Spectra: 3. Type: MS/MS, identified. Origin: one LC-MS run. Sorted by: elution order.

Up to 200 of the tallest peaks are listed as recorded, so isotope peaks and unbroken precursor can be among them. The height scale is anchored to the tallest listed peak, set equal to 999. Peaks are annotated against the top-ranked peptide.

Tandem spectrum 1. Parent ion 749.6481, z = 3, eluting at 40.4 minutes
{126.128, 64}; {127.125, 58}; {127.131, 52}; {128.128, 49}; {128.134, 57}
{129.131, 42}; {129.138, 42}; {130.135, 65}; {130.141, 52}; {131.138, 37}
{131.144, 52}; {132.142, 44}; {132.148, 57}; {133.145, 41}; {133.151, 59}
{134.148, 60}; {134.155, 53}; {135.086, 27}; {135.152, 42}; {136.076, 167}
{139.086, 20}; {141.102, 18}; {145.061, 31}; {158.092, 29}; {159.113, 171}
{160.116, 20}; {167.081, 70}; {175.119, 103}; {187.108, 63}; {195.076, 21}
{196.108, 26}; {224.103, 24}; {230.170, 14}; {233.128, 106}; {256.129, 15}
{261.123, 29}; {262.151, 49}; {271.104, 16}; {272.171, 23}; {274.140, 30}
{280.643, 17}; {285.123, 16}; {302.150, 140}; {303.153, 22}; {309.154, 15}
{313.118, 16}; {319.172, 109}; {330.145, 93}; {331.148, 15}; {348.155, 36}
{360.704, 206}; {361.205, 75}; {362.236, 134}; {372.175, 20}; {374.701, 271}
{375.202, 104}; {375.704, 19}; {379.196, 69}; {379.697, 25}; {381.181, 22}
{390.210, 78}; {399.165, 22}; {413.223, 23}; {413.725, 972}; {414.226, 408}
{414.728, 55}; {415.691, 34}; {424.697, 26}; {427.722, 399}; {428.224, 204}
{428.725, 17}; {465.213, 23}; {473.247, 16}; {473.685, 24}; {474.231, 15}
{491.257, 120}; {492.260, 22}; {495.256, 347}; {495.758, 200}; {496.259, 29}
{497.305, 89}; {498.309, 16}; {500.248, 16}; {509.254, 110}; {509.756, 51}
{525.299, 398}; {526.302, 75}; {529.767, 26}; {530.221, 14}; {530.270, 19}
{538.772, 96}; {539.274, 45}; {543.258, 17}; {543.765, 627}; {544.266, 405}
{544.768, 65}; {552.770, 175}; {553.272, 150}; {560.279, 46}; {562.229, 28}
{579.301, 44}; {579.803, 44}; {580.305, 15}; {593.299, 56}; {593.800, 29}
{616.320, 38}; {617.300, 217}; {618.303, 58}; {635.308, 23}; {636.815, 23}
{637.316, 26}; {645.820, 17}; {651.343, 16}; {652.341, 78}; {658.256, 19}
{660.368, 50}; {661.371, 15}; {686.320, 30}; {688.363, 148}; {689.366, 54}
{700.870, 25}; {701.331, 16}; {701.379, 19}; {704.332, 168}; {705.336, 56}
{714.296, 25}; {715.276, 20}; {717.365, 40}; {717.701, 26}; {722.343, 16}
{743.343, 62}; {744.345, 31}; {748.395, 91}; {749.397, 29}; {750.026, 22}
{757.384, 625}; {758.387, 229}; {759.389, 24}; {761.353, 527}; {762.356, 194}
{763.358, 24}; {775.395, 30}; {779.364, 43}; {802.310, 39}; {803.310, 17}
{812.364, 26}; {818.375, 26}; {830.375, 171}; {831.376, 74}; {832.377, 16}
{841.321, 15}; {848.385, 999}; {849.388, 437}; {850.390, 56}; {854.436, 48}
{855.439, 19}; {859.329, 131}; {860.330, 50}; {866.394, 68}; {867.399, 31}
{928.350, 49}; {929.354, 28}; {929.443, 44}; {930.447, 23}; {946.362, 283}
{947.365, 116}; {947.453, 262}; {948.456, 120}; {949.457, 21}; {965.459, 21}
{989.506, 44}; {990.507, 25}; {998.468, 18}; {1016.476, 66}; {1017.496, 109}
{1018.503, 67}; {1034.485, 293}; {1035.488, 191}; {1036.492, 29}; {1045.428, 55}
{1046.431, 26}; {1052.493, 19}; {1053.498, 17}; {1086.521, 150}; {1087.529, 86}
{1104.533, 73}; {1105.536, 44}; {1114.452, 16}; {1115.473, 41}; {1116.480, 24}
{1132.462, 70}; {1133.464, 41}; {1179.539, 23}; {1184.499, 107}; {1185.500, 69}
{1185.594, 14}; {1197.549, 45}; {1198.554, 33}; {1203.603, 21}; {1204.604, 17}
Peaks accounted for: 126.128 reporter, 127.125 reporter, 127.131 reporter, 128.128 reporter, 128.134 reporter, 129.131 reporter, 129.138 reporter, 130.135 reporter, 130.141 reporter, 131.138 reporter, 131.144 reporter, 132.142 reporter, 132.148 reporter, 133.145 reporter, 133.151 reporter, 134.148 reporter, 134.155 reporter, 135.152 reporter, 136.076 Y immonium, 145.061 SG internal, 158.092 y1-NH3, 159.113 SV-CO internal, 160.116 SV-CO internal isotope, 175.119 y1, 187.108 SV internal, 233.128 PY-CO internal, 256.129 SVS-H2O internal, 261.123 PY internal, 262.151 y2, 274.140 SVS internal, 280.643 y6-H3PO4++, 309.154 y7-H3PO4++, 319.172 y3, 330.145 PYS-H2O internal, 331.148 PYS-H2O internal isotope, 348.155 PYS internal, 362.236 b1, 381.181 y9-H3PO4++, 390.210 y4, 424.697 y10-H3PO4++, 473.247 y5-H2O, 473.685 y10++, 474.231 y5-NH3, 491.257 y5, 492.260 y5 isotope, 497.305 a2, 498.309 a2 isotope, 525.299 b2, 526.302 b2 isotope, 560.279 y6-H3PO4, 617.300 y7-H3PO4, 618.303 y7-H3PO4 isotope, 658.256 y6, 660.368 a3, 661.371 a3 isotope, 688.363 b3, 689.366 b3 isotope, 704.332 y8-H3PO4, 705.336 y8-H3PO4 isotope, 715.276 y7, 757.384 b4-H3PO4, 758.387 b4-H3PO4 isotope, 759.389 b4-H3PO4 2nd isotope, 761.353 y9-H3PO4, 762.356 y9-H3PO4 isotope, 763.358 y9-H3PO4 2nd isotope, 802.310 y8, 803.310 y8 isotope, 841.321 y9-H2O, 848.385 y10-H3PO4, 849.388 y10-H3PO4 isotope, 850.390 y10-H3PO4 2nd isotope, 854.436 b5-H3PO4, 855.439 b5-H3PO4 isotope, 859.329 y9, 860.330 y9 isotope, 928.350 y10-H2O, 929.354 y10-H2O isotope, 946.362 y10, 947.365 y10 isotope, 947.453 y11-H3PO4, 948.456 y11-H3PO4 isotope, 949.457 y11-H3PO4 2nd isotope, 1017.496 b6-H3PO4, 1018.503 b6-H3PO4 isotope, 1034.485 y12-H3PO4, 1035.488 y12-H3PO4 isotope, 1036.492 y12-H3PO4 2nd isotope, 1045.428 y11, 1046.431 y11 isotope, 1104.533 b7-H3PO4, 1105.536 b7-H3PO4 isotope, 1114.452 y12-H2O, 1115.473 b6, 1116.480 b6 isotope, 1132.462 y12, 1133.464 y12 isotope, 1184.499 b7-H2O, 1185.500 b7-H2O isotope, 1197.549 y13-H3PO4, 1198.554 y13-H3PO4 isotope, 1203.603 b8-H3PO4, 1204.604 b8-H3PO4 isotope
Assignment: [TMTpro]-GYYS[Phospho]PYSVSGSGS[Phospho]TAGSR
Probability: 0.98
Molecular formula: C84[13C]7H138N22[15N]2O38P2
Organism: Homo sapiens
Residues whose order the peaks leave open: S4-Y6

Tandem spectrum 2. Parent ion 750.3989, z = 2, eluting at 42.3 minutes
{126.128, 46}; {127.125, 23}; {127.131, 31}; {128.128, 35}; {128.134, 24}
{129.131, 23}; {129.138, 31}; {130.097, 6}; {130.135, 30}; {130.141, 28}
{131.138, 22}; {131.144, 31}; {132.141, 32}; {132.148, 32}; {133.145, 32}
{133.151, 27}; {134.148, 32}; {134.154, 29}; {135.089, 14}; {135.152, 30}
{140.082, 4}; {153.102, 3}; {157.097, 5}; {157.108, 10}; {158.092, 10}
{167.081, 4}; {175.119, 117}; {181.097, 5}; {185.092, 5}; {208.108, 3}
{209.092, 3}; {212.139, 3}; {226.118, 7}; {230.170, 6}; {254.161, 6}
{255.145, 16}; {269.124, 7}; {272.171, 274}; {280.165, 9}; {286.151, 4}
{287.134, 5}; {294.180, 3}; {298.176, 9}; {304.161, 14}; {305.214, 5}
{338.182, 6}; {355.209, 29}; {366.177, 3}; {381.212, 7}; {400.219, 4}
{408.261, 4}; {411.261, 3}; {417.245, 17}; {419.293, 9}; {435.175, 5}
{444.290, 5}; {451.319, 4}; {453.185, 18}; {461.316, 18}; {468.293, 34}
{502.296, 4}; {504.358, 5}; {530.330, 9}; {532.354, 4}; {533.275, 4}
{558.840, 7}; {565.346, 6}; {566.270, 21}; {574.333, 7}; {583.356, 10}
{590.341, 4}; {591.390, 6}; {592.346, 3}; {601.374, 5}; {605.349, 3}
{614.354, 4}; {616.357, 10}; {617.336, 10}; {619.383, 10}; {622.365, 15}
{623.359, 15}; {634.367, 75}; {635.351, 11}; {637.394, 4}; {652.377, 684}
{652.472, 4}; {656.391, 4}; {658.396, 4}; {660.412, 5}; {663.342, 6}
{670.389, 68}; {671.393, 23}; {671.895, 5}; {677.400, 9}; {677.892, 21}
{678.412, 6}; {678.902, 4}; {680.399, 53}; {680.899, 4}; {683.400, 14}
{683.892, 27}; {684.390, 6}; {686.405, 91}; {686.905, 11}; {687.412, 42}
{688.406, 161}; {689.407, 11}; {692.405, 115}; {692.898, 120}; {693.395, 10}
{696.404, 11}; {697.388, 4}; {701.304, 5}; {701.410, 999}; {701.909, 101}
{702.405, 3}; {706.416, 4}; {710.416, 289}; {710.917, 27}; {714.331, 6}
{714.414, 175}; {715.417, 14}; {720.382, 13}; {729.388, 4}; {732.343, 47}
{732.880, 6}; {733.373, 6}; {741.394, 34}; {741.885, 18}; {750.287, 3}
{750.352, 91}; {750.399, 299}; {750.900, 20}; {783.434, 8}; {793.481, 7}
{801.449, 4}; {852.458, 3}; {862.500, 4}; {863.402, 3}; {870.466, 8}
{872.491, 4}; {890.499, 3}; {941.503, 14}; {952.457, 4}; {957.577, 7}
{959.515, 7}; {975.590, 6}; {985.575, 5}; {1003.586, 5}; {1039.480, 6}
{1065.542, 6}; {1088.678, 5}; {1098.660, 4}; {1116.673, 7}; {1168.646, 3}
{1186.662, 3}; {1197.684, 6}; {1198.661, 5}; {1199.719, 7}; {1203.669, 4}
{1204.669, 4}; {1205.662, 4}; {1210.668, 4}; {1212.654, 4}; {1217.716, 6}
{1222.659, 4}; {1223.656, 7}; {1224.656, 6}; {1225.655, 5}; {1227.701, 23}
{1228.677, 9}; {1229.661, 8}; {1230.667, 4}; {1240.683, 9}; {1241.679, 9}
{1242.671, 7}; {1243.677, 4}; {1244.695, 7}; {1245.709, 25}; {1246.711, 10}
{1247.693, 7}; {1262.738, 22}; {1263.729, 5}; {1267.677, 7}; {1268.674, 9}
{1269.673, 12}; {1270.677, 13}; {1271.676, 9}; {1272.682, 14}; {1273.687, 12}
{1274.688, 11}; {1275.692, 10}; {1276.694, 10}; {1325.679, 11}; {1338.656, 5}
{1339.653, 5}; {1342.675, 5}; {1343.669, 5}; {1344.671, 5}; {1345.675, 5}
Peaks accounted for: 126.128 reporter, 127.125 reporter, 127.131 reporter, 128.128 reporter, 128.134 reporter, 129.131 reporter, 129.138 reporter, 130.135 reporter, 130.141 reporter, 131.138 reporter, 131.144 reporter, 132.141 reporter, 132.148 reporter, 133.145 reporter, 133.151 reporter, 134.148 reporter, 134.154 reporter, 135.152 reporter, 157.097 PS-CO internal, 157.108 y1-H2O, 158.092 y1-NH3, 167.081 PS-H2O internal, 175.119 y1, 185.092 PS internal, 280.165 PSL-H2O internal, 286.151 y2-H2O, 287.134 y2-NH3, 298.176 PSL internal, 304.161 y2, 305.214 cleaved tag, 400.219 y3-NH3, 411.261 PSLI internal, 417.245 y3, 461.316 b1, 504.358 a2, 530.330 y4, 532.354 b2, 533.275 b7-H2O++, 591.390 a3, 601.374 b3-H2O, 614.354 b9-H3PO4++, 619.383 b3, 663.342 b9++, 688.406 b4-H3PO4, 689.407 b4-H3PO4 isotope, 696.404 y6-H2O, 697.388 y6-NH3, 701.410 parent-H3PO4++, 701.909 parent-H3PO4++ isotope, 702.405 parent-H3PO4++ 2nd isotope, 714.414 y6, 715.417 y6 isotope, 741.394 parent-H2O++, 741.885 parent-NH3++, 750.399 parent++, 750.900 parent++ isotope, 783.434 y7-H3PO4, 863.402 y7-H2O, 870.466 y8-H3PO4, 872.491 b6-H3PO4, 941.503 y9-H3PO4, 952.457 b6-H2O, 985.575 b7-H3PO4, 1039.480 y9, 1065.542 b7-H2O, 1098.660 b8-H3PO4, 1227.701 b9-H3PO4, 1325.679 b9
Assignment: [TMTpro]-RASS[Phospho]PSLIER
Probability: 0.95
Molecular formula: C54[13C]7H108N17[15N]2O22P
Organism: Homo sapiens
Residues whose order the peaks leave open: P5-S6

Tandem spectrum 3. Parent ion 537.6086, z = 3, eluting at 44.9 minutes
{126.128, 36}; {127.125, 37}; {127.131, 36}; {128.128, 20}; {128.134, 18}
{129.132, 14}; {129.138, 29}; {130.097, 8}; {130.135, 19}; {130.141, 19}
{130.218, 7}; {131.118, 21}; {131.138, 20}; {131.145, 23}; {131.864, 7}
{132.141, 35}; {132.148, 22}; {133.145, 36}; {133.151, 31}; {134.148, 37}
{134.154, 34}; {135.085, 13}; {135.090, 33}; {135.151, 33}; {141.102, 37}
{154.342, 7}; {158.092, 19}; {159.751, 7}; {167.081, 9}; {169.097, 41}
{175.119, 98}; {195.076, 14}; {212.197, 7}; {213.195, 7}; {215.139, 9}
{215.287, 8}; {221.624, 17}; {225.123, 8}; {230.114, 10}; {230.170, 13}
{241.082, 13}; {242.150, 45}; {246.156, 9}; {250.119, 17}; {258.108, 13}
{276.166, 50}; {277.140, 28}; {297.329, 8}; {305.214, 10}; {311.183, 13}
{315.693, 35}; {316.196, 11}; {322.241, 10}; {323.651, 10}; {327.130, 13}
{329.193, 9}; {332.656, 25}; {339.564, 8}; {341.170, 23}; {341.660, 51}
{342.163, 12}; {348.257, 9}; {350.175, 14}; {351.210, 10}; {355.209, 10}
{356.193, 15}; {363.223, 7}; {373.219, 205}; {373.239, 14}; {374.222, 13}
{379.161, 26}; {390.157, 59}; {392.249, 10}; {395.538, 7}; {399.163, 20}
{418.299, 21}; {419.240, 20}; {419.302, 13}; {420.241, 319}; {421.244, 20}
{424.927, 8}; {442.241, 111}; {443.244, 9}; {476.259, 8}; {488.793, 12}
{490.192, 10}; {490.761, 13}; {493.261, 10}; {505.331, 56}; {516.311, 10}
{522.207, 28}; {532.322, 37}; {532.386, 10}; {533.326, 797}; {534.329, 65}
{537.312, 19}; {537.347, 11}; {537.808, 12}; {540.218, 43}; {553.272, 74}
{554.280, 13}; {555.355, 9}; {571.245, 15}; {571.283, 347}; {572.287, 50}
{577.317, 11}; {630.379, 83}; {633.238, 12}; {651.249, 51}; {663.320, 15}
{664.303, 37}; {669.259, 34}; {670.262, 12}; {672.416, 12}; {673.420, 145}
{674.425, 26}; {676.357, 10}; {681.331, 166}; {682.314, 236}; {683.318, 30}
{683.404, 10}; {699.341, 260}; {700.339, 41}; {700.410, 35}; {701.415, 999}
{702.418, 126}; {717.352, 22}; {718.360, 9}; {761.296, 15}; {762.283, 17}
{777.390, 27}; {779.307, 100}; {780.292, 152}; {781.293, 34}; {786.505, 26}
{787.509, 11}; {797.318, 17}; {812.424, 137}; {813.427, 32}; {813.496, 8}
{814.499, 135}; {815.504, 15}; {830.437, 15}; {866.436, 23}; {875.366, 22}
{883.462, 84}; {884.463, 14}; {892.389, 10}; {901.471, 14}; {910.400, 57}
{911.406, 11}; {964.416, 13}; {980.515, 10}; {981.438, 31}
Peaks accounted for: 126.128 reporter, 127.125 reporter, 127.131 reporter, 128.128 reporter, 128.134 reporter, 129.132 reporter, 129.138 reporter, 130.135 reporter, 130.141 reporter, 131.138 reporter, 131.145 reporter, 132.141 reporter, 132.148 reporter, 133.145 reporter, 133.151 reporter, 134.148 reporter, 134.154 reporter, 135.151 reporter, 141.102 PA-CO internal, 158.092 y1-NH3, 169.097 PA internal, 175.119 y1, 221.624 y4-H3PO4++, 230.114 QE-CO internal, 242.150 IQ internal, 258.108 QE internal, 276.166 y2, 305.214 cleaved tag, 350.175 y6-H3PO4++, 355.209 y3-H2O, 356.193 y3-NH3, 373.219 y3, 374.222 y3 isotope, 390.157 y6-H2O++, 392.249 a1, 399.163 y6++, 420.241 b1, 421.244 b1 isotope, 442.241 y4-H3PO4, 443.244 y4-H3PO4 isotope, 490.761 y9-H3PO4++, 505.331 a2, 522.207 y4-H2O, 533.326 b2, 534.329 b2 isotope, 540.218 y4, 571.283 y5-H3PO4, 572.287 y5-H3PO4 isotope, 630.379 b3, 651.249 y5-H2O, 669.259 y5, 670.262 y5 isotope, 673.420 a4, 674.425 a4 isotope, 683.404 b4-H2O, 699.341 y6-H3PO4, 700.339 y6-H3PO4 isotope, 701.415 b4, 702.418 b4 isotope, 779.307 y6-H2O, 780.292 y6-NH3, 781.293 y6-NH3 isotope, 786.505 a5, 787.509 a5 isotope, 797.318 y6, 812.424 y7-H3PO4, 813.427 y7-H3PO4 isotope, 814.499 b5, 815.504 b5 isotope, 883.462 y8-H3PO4, 884.463 y8-H3PO4 isotope, 892.389 y7-H2O, 910.400 y7, 911.406 y7 isotope, 964.416 y8-NH3, 980.515 y9-H3PO4, 981.438 y8
Assignment: [TMTpro]-DLPAIQES[Phospho]PTR
Probability: 0.99
Molecular formula: C60[13C]7H113N16[15N]2O25P
Organism: Homo sapiens
Residues whose order the peaks leave open: none

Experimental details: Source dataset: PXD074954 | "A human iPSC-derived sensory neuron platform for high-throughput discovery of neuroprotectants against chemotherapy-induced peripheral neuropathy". In terms of species, the sample is from Homo sapiens. Experimental condition: run type: fraction series; extract: Fe-NTA phosphopeptide enrichment; fraction: 21. Proteins were proteolysed with trypsin. The measurements used Orbitrap Ascend as the mass spectrometer and HCD for fragmentation.